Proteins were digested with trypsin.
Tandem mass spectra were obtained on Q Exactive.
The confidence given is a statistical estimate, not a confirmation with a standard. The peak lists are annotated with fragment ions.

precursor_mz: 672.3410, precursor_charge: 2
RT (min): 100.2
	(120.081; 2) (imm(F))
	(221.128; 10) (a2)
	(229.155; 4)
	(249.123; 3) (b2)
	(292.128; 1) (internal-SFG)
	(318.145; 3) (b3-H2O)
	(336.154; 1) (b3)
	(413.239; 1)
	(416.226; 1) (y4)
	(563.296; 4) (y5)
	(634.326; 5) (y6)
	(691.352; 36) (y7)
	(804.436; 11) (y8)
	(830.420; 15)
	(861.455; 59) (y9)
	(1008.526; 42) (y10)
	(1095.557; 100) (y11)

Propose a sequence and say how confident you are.
TFSFGLGAFSGPR
Reliability: 0.99